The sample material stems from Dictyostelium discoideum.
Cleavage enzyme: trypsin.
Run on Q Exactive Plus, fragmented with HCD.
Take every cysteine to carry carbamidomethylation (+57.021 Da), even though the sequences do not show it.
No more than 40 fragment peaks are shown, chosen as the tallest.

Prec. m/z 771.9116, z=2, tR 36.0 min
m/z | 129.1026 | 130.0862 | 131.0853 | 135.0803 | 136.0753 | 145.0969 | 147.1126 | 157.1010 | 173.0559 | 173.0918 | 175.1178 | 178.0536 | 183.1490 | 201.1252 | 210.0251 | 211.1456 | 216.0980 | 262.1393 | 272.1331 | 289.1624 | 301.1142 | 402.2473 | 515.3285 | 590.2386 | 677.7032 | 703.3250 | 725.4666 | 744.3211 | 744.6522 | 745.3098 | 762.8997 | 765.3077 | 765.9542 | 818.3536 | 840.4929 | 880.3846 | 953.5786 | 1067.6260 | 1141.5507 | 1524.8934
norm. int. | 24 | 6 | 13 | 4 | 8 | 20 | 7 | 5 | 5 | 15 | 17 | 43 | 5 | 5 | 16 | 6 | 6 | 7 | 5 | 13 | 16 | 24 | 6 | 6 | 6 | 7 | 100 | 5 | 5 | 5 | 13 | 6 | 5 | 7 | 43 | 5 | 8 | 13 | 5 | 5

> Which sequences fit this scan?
{"TASDTNIDPIILNR": "99%"}

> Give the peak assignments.
145.10: a2+; 173.09: b2+; 175.12: y1+; 183.15: int PI-CO; 211.15: int PI; 216.10: int TN; 272.13: y2-NH3+; 289.16: y2+; 402.25: y3+; 515.33: y4+; 590.24: b6+; 703.33: b7+; 725.47: y6+; 762.90: precursor-H2O++; 818.35: b8+; 840.49: y7+; 953.58: y8+; 1067.63: y9+

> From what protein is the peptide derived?
Uncharacterized protein (DDB_G0291818, Q54E39), residues 424 to 437.

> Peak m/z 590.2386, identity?
At m/z 590.2386: b6+, corresponding to the first 6 residues (TASDTN), charge 1+.

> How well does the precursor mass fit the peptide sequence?
The theoretical m/z is 771.9097, which gives an error of +2.4 ppm.